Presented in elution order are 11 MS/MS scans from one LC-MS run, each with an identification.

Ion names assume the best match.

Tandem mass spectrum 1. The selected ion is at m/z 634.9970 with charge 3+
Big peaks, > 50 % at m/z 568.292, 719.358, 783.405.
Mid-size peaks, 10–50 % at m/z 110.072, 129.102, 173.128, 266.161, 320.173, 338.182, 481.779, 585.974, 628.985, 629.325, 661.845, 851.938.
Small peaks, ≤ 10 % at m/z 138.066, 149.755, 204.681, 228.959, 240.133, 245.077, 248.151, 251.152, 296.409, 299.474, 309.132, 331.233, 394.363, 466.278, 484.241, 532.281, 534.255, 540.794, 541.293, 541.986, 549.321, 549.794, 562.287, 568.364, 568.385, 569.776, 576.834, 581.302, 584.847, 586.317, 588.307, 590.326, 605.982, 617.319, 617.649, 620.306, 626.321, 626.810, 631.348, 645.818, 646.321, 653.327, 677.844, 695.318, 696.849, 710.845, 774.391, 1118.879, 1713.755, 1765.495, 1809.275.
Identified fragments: y4 (549.321) | y7^2+ +KRE (481.779) | y11^2+ (661.845) | y12^2+ +N[Deamidated] (719.358) | y13^2+ +K (783.405) | y14^2+ +H (851.938) | y14^3+ (568.292) | b3 +SLH (338.182) | b4 +K (466.278) | b5 +N[Deamidated] (581.302) | b12^2+ (677.844) | y4-17 (532.281) | y11-17^2+ (653.327) | y12-17^2+ (710.845) | y13-18^2+ (774.391) | b3-18 (320.173) | a2 (173.128) | p-18^3+ (628.985) | p-17^3+ (629.325) | LH internal (251.152) | HK internal (266.161) | immonium H (110.072)
Peptide call: SLHKN[Deamidated]GSSEKREVRQF (prob. 0.90)
PTMs: deamidation on N5
Calculated monoisotopic mass: 1901.9708 Da
Precursor error: -0.8 ppm
Cleavages seen: 6 of 15

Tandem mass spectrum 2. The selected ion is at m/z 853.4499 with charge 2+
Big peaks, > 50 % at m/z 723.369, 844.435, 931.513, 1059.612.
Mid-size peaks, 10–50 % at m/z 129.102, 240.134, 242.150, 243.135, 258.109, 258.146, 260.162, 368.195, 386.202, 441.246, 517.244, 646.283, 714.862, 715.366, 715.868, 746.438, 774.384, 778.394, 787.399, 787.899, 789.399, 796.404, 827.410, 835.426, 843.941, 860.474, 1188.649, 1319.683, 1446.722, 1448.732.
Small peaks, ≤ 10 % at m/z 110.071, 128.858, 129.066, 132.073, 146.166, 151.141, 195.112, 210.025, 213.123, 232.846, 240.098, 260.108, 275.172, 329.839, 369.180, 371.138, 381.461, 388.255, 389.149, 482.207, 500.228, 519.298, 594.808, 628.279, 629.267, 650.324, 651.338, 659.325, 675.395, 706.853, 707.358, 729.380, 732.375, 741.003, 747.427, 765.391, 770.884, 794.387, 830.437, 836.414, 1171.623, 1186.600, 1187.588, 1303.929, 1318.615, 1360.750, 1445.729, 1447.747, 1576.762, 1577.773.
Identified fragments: y2 +QL (260.162) | y3 +K (388.255) | y4 +M (519.298) | y5 +R (675.395) | y6 +A (746.438) | y7 +N (860.474) | y8 +A (931.513) | y9 +K (1059.612) | y10 +E (1188.649) | y11 +M (1319.683) | y12 +Q (1447.747) | b2 +KE (258.146) | b3 +Q (386.202) | b4 +M (517.244) | b5 +E (646.283) | b6 +K (774.384) | b10 (1186.600) | b11^2+ +M (659.325) | b12 +K (1445.729) | b12^2+ (723.369) | b13^2+ +Q (787.399) | y2-18 (242.150) | y2-17 (243.135) | y10-17 (1171.623) | y11-18^2+ (651.338) | y12-18^2+ (715.366) | y12-17^2+ (715.868) | b2-18 (240.134) | b3-18 (368.195) | b3-17 (369.180) | b5-18 (628.279) | b5-17 (629.267) | b7-18 (827.410) | b11-18^2+ (650.324) | b12-17^2+ (714.862) | b13-18^2+ (778.394) | p-18^2+ (843.941) | p-17^2+ (844.435) | EQ-18 internal (240.098) | EQ internal (258.109) | QM internal (260.108) | EQM-18 internal (371.138) | EQM internal (389.149) | b13^2+ isotope (787.899) | b12 isotope (1446.722)
Peptide call: KEQMEKANARMKQL as its M+1 isotope (prob. 0.99)
PTMs: none
Calculated monoisotopic mass: 1703.8811 Da
Cleavages seen: 12 of 13

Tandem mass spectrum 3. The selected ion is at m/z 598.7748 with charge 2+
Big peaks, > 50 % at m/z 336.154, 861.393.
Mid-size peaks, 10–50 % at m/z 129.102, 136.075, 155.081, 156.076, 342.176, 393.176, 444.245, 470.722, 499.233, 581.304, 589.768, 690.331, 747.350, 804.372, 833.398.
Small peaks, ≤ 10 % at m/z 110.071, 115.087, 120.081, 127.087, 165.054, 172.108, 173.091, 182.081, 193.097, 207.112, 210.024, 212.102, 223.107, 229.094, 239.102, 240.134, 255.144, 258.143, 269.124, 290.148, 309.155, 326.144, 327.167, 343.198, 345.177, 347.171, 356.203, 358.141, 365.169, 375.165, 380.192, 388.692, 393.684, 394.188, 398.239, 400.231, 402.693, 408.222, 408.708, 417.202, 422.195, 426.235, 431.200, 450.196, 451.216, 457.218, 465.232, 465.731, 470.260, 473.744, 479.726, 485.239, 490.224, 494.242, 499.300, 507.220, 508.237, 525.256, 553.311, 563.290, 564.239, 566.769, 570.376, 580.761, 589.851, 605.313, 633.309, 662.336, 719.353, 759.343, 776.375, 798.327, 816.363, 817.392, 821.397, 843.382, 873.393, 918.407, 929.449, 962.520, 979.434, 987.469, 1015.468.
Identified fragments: y1 +Y (182.081) | y2 +G (239.102) | y3 +P (336.154) | y4 +G (393.176) | y5 +G (450.196) | y6 +G (507.220) | y7 +G (564.239) | b4 (356.203) | b7 +GGY (633.309) | b8 +G (690.331) | b9 +G (747.350) | b10 +G (804.372) | b10^2+ (402.693) | b11 +G (861.393) | b11^2+ (431.200) | b12^2+ +P (479.726) | b13 +G (1015.468) | b13^2+ (508.237) | y4-18 (375.165) | b10-18^2+ (393.684) | b11-18 (843.382) | b11-18^2+ (422.195) | b12-18^2+ (470.722) | b13-18^2+ (499.233) | a7 (605.313) | a8 (662.336) | a9 (719.353) | a10 (776.375) | a11 (833.398) | a13 (987.469) | p-18^2+ (589.768) | GP-28 internal (127.087) | GP internal (155.081) | GGP internal (212.102) | GGGG internal (229.094) | GGGP internal (269.124) | immonium Y (136.075)
Peptide call: GGGR[Dimethyl]GGYGGGGPGY (prob. 0.85); anything else (prob. 0.15)
PTMs: dimethylation on R4
Calculated monoisotopic mass: 1195.5370 Da
Precursor error: -1.7 ppm
Cleavages seen: 8 of 13

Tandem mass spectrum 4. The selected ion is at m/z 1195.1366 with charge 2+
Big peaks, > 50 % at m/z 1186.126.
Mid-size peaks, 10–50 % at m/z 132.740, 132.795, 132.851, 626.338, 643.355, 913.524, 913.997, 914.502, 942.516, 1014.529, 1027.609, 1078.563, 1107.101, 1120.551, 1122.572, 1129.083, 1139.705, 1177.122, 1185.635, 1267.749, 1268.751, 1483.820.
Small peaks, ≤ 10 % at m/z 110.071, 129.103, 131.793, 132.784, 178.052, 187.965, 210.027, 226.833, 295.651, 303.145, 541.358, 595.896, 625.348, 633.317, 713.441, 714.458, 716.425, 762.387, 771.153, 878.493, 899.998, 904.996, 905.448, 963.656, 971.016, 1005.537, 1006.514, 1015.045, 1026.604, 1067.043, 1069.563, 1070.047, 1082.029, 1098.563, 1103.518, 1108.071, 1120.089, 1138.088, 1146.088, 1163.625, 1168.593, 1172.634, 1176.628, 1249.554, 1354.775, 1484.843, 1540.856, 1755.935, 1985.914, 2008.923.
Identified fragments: y7 (633.317) | y10 +GSQ (905.448) | y13 +QSQ[Deamidated] (1249.554) | b4 (541.358) | b6 +TA (713.441) | b8 +AE (913.524) | b9 +L (1026.604) | b10 +L (1139.705) | b11 +Q (1267.749) | b12 +S (1354.775) | b13 +Q[Deamidated] (1483.820) | b14 +G (1540.856) | b16 +SQ (1755.935) | b17^2+ +A (913.997) | b18^2+ +G (942.516) | b19^2+ +G (971.016) | b20^2+ +S (1014.529) | b21^2+ +Q (1078.563) | b22^2+ +T (1129.083) | y12-18 (1103.518) | b17-18^2+ (904.996) | b20-18^2+ (1005.537) | b21-18^2+ (1069.563) | b21-17^2+ (1070.047) | b22-18^2+ (1120.089) | b22-17^2+ (1120.551) | p-18^2+ (1185.635) | p-17^2+ (1186.126) | b17^2+ isotope (914.502) | b9 isotope (1027.609) | b11 isotope (1268.751)
Peptide call: KQRKTAAELLQSQ[Deamidated]GSQAGGSQTL as its M+1 isotope (prob. 0.85); anything else (prob. 0.15)
PTMs: deamidation on Q13
Calculated monoisotopic mass: 2387.2405 Da
Cleavages seen: 16 of 22

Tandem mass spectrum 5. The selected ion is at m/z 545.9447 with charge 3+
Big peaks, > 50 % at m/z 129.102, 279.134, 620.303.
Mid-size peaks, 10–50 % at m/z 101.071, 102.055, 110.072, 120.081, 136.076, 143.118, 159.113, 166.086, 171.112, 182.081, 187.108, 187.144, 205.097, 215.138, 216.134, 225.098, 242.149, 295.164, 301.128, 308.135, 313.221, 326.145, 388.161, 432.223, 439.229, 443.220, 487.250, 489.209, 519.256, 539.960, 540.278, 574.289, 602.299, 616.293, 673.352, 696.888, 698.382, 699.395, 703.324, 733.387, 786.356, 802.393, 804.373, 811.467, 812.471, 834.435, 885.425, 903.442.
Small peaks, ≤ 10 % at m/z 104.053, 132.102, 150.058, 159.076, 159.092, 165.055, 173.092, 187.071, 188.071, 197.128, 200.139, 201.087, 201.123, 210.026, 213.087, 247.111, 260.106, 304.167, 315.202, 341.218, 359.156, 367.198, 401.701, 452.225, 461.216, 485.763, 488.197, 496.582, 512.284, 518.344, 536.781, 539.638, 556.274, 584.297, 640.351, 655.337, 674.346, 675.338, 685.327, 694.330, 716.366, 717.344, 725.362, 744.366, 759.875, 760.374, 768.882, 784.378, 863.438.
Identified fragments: y1 +L (132.102) | y2 +Y (295.164) | y3 +H (432.223) | y4 +S (519.256) | y5 +T (620.303) | y6 +I (733.387) | y6^2+ (367.198) | y7 +T (834.435) | y13^2+ (725.362) | y14^2+ +S (768.882) | b2 +VS (187.108) | b3 +K (315.202) | b7 (673.352) | b8 +E (802.393) | b8^2+ (401.701) | b9 +T (903.442) | b9^2+ (452.225) | y14-18^2+ (759.875) | y14-17^2+ (760.374) | b7-18 (655.337) | b8-18 (784.378) | b9-18 (885.425) | b9-18^2+ (443.220) | a2 (159.113) | TSH-18 internal (308.135) | TSH internal (326.145) | TGEA internal (359.156) | SHY internal (388.161) | ITSH internal (439.229) | TSHY internal (489.209) | immonium E (102.055) | immonium H (110.072) | immonium Y (136.076)
Peptide call: VSKTGEAETITSHYL (prob. 0.99)
PTMs: none
Calculated monoisotopic mass: 1634.8152 Da
Precursor error: -1.8 ppm
Cleavages seen: 11 of 14

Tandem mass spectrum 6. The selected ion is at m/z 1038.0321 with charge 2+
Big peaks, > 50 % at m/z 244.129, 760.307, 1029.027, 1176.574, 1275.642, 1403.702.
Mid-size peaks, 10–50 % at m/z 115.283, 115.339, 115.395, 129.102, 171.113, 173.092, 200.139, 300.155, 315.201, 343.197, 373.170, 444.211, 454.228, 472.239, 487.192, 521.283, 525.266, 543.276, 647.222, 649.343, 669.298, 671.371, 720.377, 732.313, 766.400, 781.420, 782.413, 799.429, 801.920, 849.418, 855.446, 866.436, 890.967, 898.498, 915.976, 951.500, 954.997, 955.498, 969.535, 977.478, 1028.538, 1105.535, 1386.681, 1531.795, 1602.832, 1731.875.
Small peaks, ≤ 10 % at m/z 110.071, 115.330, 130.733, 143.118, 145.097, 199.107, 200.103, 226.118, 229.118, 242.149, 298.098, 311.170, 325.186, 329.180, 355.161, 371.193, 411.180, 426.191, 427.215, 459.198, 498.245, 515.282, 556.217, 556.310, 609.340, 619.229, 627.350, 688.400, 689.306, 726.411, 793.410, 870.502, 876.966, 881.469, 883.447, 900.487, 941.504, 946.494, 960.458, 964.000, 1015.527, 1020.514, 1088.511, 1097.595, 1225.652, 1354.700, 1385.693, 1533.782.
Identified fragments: y4 (521.283) | y5 +Q (649.343) | y6 +A (720.377) | y7 +E (849.418) | y8 +Q (977.478) | y9 +Q (1105.535) | y10 +A (1176.574) | y11 +V (1275.642) | y12 +Q (1403.702) | y13 +K (1531.795) | y13^2+ (766.400) | y14 +A (1602.832) | y14^2+ (801.920) | y15 +E (1731.875) | y15^2+ (866.436) | y16^2+ +V (915.976) | y17^2+ +A (951.500) | b2 +TA (173.092) | b3 +A (244.129) | b4 +V (343.197) | b5 +E (472.239) | b6 +A (543.276) | b7 +K (671.371) | b8 +Q (799.429) | b9 +V (898.498) | b10 +A (969.535) | b11 +Q (1097.595) | b12 +Q (1225.652) | b13 +E (1354.700) | b16^2+ +AQR (855.446) | b17^2+ +A (890.967) | b18^2+ +Q (954.997) | y8-17 (960.458) | y9-17 (1088.511) | y12-18 (1385.693) | y12-17 (1386.681) | y14-17^2+ (793.410) | b3-18 (226.118) | b4-18 (325.186) | b5-18 (454.228) | b6-18 (525.266) | b8-18 (781.420) | b9-17 (881.469) | a2 (145.097) | a4 (315.201) | a6 (515.282) | a9 (870.502) | p-18^2+ (1028.538) | p-17^2+ (1029.027) | AV-28 internal (143.118) | AV internal (171.113) | AQ internal (200.103) | AK internal (200.139) | VE internal (229.118) | AAV internal (242.149) | AVE internal (300.155) | EAK-18 internal (311.170) | EAK internal (329.180) | AAVE internal (371.193) | b18^2+ isotope (955.498)
Peptide call: TAAVEAKQVAQQEAQRAQF as its M+1 isotope (prob. 0.90)
PTMs: none
Calculated monoisotopic mass: 2073.0603 Da
Cleavages seen: 17 of 18

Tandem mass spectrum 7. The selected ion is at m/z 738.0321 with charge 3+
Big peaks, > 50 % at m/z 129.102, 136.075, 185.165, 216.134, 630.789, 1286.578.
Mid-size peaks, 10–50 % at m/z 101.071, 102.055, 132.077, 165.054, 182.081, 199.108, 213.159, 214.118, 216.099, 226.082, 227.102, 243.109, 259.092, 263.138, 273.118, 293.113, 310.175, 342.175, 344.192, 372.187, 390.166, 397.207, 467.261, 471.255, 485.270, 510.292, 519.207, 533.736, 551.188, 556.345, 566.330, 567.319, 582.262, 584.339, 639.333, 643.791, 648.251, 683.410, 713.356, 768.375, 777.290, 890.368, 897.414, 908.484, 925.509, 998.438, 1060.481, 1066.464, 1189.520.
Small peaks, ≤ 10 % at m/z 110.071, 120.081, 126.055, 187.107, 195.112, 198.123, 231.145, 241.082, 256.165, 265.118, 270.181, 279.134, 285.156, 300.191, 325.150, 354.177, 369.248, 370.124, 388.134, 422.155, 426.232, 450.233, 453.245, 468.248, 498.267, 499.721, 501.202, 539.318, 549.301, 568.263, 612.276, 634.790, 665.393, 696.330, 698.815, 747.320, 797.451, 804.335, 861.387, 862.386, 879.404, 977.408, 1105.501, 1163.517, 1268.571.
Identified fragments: y1 +Y (182.081) | y2 +K (310.175) | y3 +S (397.207) | y3^2+ (199.108) | y4 +I (510.292) | y5 +E (639.333) | y6 +E (768.375) | y7 +E (897.414) | y8 +Y (1060.481) | y9 +E (1189.520) | y10 +P (1286.578) | y10^2+ (643.791) | b2 +LV (213.159) | b3 +S (300.191) | b5 +QG (485.270) | b6 +V (584.339) | b7 +V (683.410) | b8 +N (797.451) | b9 +Q (925.509) | y7-18 (879.404) | y10-18 (1268.571) | y10-18^2+ (634.790) | y11-18^2+ (698.815) | b5-18 (467.261) | b5-17 (468.248) | b6-18 (566.330) | b7-18 (665.393) | b9-17 (908.484) | a2 (185.165) | a6 (556.345) | VS internal (187.107) | SK-18 internal (198.123) | VN internal (214.118) | SQ internal (216.099) | SK internal (216.134) | PE internal (227.102) | EE-18 internal (241.082) | NQ internal (243.109) | GVV internal (256.165) | EE internal (259.092) | EY-28 internal (265.118) | SQG internal (273.118) | QGV internal (285.156) | EY internal (293.113) | VNQ internal (342.175) | EEE-18 internal (370.124) | VSQG internal (372.187) | EEE internal (388.134) | PEY internal (390.166) | EYE internal (422.155) | PEYE internal (519.207) | PEYEE internal (648.251) | PEYEEE internal (777.290) | immonium Q (101.071) | immonium E (102.055) | immonium Y (136.075)
Peptide call: LVSQGVVNQPEYEEEISKY as its M+1 isotope (prob. 0.99)
PTMs: none
Calculated monoisotopic mass: 2210.0743 Da
Cleavages seen: 16 of 18

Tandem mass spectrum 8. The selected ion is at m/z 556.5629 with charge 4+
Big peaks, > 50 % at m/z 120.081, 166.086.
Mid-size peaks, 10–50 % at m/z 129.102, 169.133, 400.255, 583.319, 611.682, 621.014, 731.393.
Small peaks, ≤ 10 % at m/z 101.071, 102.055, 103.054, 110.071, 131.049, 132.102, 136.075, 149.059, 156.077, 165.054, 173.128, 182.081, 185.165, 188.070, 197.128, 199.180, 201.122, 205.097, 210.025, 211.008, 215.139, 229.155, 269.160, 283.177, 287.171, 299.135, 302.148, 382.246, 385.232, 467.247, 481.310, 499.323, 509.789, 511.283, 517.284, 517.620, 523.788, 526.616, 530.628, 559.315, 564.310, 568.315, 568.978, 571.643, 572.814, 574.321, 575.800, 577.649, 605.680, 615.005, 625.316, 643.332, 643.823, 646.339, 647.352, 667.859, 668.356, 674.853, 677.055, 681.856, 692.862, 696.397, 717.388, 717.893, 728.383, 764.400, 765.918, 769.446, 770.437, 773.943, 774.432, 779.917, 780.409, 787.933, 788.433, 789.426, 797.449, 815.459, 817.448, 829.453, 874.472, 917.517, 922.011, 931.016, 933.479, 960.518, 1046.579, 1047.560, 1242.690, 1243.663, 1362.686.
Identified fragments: y1 +F (166.086) | b3 +GTK (287.171) | b4 +L (400.255) | b5 +V (499.323) | b9 (815.459) | b17^2+ (789.426) | b17^3+ (526.616) | b18^3+ +L (564.310) | b19^2+ +G (874.472) | b19^3+ (583.319) | b20^2+ +L (931.016) | b20^3+ (621.014) | y13-17^2+ (647.352) | b3-18 (269.160) | b4-18 (382.246) | b5-18 (481.310) | b8-18 (696.397) | b9-18 (797.449) | b17-18^2+ (780.409) | b20-18^2+ (922.011) | PV-28 internal (169.133) | PV internal (197.128) | PGK internal (283.177) | immonium Q (101.071) | immonium H (110.071) | immonium F (120.081)
Peptide call: GTKLVGGTTPGKGGQTHLGLPVF as its M+1 isotope (prob. 0.90)
PTMs: none
Calculated monoisotopic mass: 2221.2219 Da
Cleavages seen: 9 of 22

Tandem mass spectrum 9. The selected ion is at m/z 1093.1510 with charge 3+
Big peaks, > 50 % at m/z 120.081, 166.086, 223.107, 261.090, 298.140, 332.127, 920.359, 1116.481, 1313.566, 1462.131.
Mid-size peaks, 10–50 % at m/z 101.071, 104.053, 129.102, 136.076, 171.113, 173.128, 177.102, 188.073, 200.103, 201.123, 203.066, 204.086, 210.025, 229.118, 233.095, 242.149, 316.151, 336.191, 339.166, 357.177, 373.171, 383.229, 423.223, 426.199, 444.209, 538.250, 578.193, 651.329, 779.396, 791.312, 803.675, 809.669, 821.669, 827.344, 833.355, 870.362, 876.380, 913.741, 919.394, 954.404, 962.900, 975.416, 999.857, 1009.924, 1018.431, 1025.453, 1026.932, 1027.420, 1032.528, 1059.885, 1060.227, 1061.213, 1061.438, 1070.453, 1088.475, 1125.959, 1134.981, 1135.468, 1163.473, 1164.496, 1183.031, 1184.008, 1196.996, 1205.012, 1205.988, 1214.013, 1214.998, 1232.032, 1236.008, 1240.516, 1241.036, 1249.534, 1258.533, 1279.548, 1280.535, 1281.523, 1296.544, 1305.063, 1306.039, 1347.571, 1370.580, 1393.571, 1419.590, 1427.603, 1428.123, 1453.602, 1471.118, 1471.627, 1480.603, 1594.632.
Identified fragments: y1 +F (166.086) | y2 +G (223.107) | y3 +I (336.191) | y4 +S (423.223) | y5 +D (538.250) | y6 +L (651.329) | y7 +Q (779.396) | b2 +ME (261.090) | b3 +A (332.127) | b5 +MD (578.193) | b7 +GR (791.312) | b8 +E (920.359) | b10 +PV (1116.481) | b11 +Y (1279.548) | b12 +N (1393.571) | b13 +S (1480.603) | b14 +N (1594.632) | b16^2+ +KD (919.394) | b17^2+ +S (962.900) | b18^2+ +Q (1026.932) | b19^2+ +S (1070.453) | b20^2+ +E (1134.981) | b21^2+ +G (1163.473) | b22^2+ +T (1214.013) | b23^2+ +A (1249.534) | b24^2+ +Q (1313.566) | b26^2+ +LD (1427.603) | b27^2+ +S (1471.118) | b17-17^2+ (954.404) | b18-17^2+ (1018.431) | b19-18^2+ (1061.438) | b20-18^2+ (1125.959) | b22-18^2+ (1205.012) | b23-18^2+ (1240.516) | b23-17^2+ (1241.036) | b24-17^2+ (1305.063) | b27-18^2+ (1462.131) | a2 (233.095) | IG internal (171.113) | SI-28 internal (173.128) | AQ internal (200.103) | SI internal (201.123) | DS internal (203.066) | LD internal (229.118) | QL internal (242.149) | LDS-18 internal (298.140) | LDS internal (316.151) | QLD internal (357.177) | DSIG internal (373.171) | QLDS internal (444.209) | immonium Q (101.071) | immonium M (104.053) | immonium F (120.081) | immonium Y (136.076) | b27^2+ isotope (1471.627)
Peptide call: MEAMDGREPVYNSNKDSQSEGTAQLDSIGF as its M+1 isotope (prob. 0.99)
PTMs: none
Calculated monoisotopic mass: 3275.4347 Da
Cleavages seen: 24 of 29

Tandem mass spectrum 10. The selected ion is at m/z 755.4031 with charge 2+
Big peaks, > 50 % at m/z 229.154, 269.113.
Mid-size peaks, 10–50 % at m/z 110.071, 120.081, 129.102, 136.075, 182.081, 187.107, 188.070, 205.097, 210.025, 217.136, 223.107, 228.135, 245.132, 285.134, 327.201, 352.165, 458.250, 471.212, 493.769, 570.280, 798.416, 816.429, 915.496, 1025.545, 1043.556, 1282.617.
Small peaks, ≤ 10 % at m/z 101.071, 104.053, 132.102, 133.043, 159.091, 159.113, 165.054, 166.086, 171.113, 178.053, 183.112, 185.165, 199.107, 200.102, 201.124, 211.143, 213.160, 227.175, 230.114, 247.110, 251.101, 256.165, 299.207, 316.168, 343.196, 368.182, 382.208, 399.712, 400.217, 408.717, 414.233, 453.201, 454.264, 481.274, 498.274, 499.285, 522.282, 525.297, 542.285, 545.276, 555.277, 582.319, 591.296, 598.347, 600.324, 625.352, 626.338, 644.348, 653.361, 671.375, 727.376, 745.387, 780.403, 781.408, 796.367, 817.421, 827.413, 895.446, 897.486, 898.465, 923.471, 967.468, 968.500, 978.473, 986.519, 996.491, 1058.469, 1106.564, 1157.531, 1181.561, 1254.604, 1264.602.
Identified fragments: y1 +Y (182.081) | y2 +S (269.113) | y3 +V (368.182) | b2 +MI (245.132) | b3 +A (316.168) | b5 +QT (545.276) | b6 +V (644.348) | b7 +T (745.387) | b8 +A (816.429) | b9 +V (915.496) | b11 +AG (1043.556) | y2-18 (251.101) | b6-18 (626.338) | b7-18 (727.376) | b8-18 (798.416) | b9-18 (897.486) | b9-17 (898.465) | b11-18 (1025.545) | a2 (217.136) | VAG internal (228.135) | GVV internal (256.165) | VAGV internal (327.201) | TAVA internal (343.196) | AQTV internal (400.217) | IAQT internal (414.233) | immonium Q (101.071) | immonium M (104.053) | immonium Y (136.075)
Peptide call: MIAQTVTAVAGVVSY (prob. 0.99)
PTMs: none
Calculated monoisotopic mass: 1508.7909 Da
Precursor error: +0.5 ppm
Cleavages seen: 11 of 14

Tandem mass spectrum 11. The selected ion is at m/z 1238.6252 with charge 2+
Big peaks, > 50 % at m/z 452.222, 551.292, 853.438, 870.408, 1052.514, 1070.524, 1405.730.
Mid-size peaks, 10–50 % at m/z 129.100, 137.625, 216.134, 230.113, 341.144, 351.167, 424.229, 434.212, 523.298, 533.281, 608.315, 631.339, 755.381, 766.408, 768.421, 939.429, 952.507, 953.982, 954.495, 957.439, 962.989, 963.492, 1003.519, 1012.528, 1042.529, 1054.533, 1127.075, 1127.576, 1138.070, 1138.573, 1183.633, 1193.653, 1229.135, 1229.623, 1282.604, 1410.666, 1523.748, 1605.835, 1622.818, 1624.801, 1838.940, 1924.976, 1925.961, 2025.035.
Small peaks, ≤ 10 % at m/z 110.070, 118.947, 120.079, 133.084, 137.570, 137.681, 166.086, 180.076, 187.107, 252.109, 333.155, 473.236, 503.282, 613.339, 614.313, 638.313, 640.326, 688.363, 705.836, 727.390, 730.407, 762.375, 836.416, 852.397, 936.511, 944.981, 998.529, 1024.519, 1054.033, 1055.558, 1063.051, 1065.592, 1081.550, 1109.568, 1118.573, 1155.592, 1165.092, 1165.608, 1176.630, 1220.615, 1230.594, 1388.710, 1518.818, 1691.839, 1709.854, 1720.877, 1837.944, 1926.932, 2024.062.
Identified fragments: y1 +F (166.086) | y3 +QG (351.167) | y6 +SVT (638.313) | y7 +K (766.408) | y8 +S (853.438) | y9 +V (952.507) | y10 +L (1065.592) | y11 +Q (1193.653) | y13 +PD (1405.730) | y14 +L (1518.818) | y15 +S (1605.835) | y16 +D (1720.877) | y21^2+ (1109.568) | y22^2+ +G (1138.070) | b5 (452.222) | b6 +V (551.292) | b7 +G (608.315) | b8 +F (755.381) | b9 +D (870.408) | b10 +S (957.439) | b11 +L (1070.524) | b13 +PD (1282.604) | b14 +Q (1410.666) | b14^2+ (705.836) | b15 +L (1523.748) | b15^2+ (762.375) | b16 +V (1622.818) | b17 +S (1709.854) | b18 +K (1837.944) | b19 +S (1924.976) | b19^2+ (962.989) | b20 +V (2024.062) | b20^2+ (1012.528) | b21^2+ +T (1063.051) | b22^2+ +Q (1127.075) | b23^2+ +G (1155.592) | y3-18 (333.155) | y8-17 (836.416) | y11-17 (1176.630) | y13-17 (1388.710) | b5-18 (434.212) | b6-18 (533.281) | b9-18 (852.397) | b10-18 (939.429) | b11-18 (1052.514) | b17-18 (1691.839) | b19-18^2+ (953.982) | b20-18^2+ (1003.519) | b21-18^2+ (1054.033) | b21-17^2+ (1054.533) | b22-17^2+ (1118.573) | a5 (424.229) | a6 (523.298) | a8 (727.390) | a11 (1042.529) | p-18^2+ (1229.135) | p-17^2+ (1229.623) | VS internal (187.107) | SK internal (216.134) | TQ internal (230.113) | GGH internal (252.109) | PDQ internal (341.144) | PDQLVS internal (640.326) | immonium H (110.070) | immonium F (120.079) | b19^2+ isotope (963.492) | b22^2+ isotope (1127.576) | y22^2+ isotope (1138.573) | b18 isotope (1838.940)
Peptide call: SLGGHVGFDSLPDQLVSKSVTQGF as its M+1 isotope (prob. 0.99)
PTMs: none
Calculated monoisotopic mass: 2474.2442 Da
Cleavages seen: 20 of 23

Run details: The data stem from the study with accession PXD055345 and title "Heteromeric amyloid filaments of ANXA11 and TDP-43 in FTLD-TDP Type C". The analysed material came from Homo sapiens. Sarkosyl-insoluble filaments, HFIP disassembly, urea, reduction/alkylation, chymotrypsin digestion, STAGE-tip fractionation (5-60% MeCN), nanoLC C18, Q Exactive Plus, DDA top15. Conditions of this sample: material: prefrontal cortex, sarkosyl-insoluble filament extract; clinical group: FTLD-TDP type C; extract: sarkosyl-insoluble, chymotrypsin digest; fraction: 2. Digested with chymotrypsin. The instrument was Q Exactive Plus, and the fragmentation method was HCD.